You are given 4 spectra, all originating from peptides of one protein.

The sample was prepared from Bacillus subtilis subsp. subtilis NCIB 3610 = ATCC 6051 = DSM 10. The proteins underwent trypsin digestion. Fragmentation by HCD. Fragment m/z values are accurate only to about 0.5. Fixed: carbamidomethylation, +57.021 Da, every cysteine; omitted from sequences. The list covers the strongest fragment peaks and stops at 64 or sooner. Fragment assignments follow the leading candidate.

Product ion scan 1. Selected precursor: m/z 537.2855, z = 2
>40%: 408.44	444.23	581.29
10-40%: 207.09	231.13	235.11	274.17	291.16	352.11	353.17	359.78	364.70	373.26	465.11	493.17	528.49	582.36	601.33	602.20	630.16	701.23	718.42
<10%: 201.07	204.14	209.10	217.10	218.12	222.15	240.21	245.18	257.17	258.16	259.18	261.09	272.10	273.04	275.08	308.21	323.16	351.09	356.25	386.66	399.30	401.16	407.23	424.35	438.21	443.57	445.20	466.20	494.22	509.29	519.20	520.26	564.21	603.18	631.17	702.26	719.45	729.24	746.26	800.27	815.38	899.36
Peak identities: y2 274.17, y3 373.26, y4 444.23, y5 581.29, y5 2+ 291.16, y6 718.42, y6 2+ 359.78, y7 815.38, y7 2+ 408.44, b4 493.17, b5 630.16, b6 701.23, b7 800.27, b8 899.36, y2-NH3 257.17, a2 231.13, b3 or y3-NH3 356.25, p-H2O 2+ 528.49, y4 isotope 445.20, b4 isotope 494.22, y5 isotope 582.36, b5 isotope 631.17, b6 isotope 702.26, y6 isotope 719.45
Suggested sequence: [Gln->pyro-Glu]-QFPHHAVVR
Estimated confidence: 0.99
Alternatives: none found

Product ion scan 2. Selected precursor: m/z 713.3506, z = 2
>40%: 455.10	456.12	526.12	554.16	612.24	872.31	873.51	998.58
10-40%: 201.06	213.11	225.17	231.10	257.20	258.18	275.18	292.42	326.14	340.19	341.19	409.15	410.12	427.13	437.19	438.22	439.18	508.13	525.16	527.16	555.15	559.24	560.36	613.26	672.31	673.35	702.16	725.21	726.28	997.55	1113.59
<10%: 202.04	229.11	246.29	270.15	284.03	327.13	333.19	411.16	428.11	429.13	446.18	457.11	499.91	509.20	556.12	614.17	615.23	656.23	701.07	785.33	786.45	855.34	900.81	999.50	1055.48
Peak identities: y2 275.18, y3 438.22, y4 525.16, y5 612.24, y6 725.21, y7 872.31, b2 225.17, b3 340.19, b4 455.10, b5 554.16, b6 701.07, y2-H2O 257.20, y2-NH3 258.18, y4-NH3 508.13, y7-NH3 855.34, b4-H2O 437.19, a4 427.13, a5 526.12
Suggested sequence: [Gln->pyro-Glu]-QLDDVFLSSYQK
Estimated confidence: 0.99
Alternatives: none found

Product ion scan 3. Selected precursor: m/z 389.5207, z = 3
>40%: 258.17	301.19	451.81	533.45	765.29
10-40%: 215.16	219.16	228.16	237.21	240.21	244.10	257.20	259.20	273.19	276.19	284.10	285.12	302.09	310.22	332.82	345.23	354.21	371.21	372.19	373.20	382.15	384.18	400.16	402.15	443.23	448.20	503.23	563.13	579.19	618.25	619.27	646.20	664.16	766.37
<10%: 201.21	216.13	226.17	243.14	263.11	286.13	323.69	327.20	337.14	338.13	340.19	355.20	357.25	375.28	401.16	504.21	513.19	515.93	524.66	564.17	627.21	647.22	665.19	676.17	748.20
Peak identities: y2 276.19, y4 503.23, y5 618.25, y6 765.29, y7 2+ 451.81, y8 2+ 533.45, b3 402.15, b5 664.16, b5 2+ 332.82, y4-H2O 2+ 243.14, b5-H2O 646.20, b5-H2O 2+ 323.69, y4 isotope 504.21, y5 isotope 619.27, b5-H2O isotope 647.22, b5 isotope 665.19, y6 isotope 766.37
Suggested sequence: TYHFDINEK
Estimated confidence: 0.99
Alternatives: none found

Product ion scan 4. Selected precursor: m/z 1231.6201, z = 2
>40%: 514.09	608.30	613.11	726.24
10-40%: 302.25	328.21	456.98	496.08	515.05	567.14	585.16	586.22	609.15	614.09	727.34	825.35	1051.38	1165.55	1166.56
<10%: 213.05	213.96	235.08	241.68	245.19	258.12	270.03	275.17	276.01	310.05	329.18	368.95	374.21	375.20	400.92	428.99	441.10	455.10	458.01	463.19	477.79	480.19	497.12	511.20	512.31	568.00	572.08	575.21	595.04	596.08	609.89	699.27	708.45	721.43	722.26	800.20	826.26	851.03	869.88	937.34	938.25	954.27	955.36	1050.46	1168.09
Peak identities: y2 275.17, y3 374.21, y4 511.20, y5 608.30, y6 721.43, y9 1050.46, y10 1165.55, b2 213.05, b3 328.21, b4 456.98, b5 514.09, b6 613.11, b7 726.24, b8 825.35, b9 954.27, y2-NH3 258.12, b3-H2O 310.05, b5-H2O 496.08, b9-NH3 937.34, b11-H2O 1166.56, a6 585.16, b5 isotope 515.05, y5 isotope 609.15, b6 isotope 614.09, b7 isotope 727.34, b8 isotope 826.26, b9 isotope 955.36
Suggested sequence: [Gln->pyro-Glu]-QTDEGVIVETEIDLSELPHVQK
Estimated confidence: 0.99
Alternatives: none found

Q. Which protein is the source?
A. Aldose 1-epimerase (galM, P39840).

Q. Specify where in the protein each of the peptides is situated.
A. TYHFDINEK (86-94), QTDEGVIVETEIDLSELPHVQK (116-137), QFPHHAVVR (138-146), QLDDVFLSSYQK (228-239).

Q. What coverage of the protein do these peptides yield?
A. 52 of its 325 residues (16%).